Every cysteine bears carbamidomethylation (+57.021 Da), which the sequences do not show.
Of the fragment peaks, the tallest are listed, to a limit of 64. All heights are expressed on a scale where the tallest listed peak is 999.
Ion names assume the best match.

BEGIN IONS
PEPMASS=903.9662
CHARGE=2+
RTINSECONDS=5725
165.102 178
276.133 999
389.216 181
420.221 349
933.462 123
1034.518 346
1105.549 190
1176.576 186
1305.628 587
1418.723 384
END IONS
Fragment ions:
- 420.221: y4
- 933.462: y9
- 1034.518: y10 +T
- 1105.549: y11 +A
- 1176.576: y12 +A
- 1305.628: y13 +E
- 1418.723: y14 +I
- 276.133: b2 +FQ
- 389.216: b3 +I
Leading candidate: FQIIEAATGEIVDSSAR (very high, 99%)
Mods: none; Calculated mass: 1805.9159 Da; Error: +1.1 ppm; Matched intensity: 95%; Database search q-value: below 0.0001; Precursor neutral mass: 1805.918 Da; Order not fixed by the main ion series: F1-Q2, G9-D13, S14-R17

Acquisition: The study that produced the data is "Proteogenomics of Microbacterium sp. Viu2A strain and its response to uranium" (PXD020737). Organism(s): Microbacterium sp. Experimental condition: strain: Viu2A. The enzyme used for digestion was trypsin. Acquisition instrument: Q Exactive HF.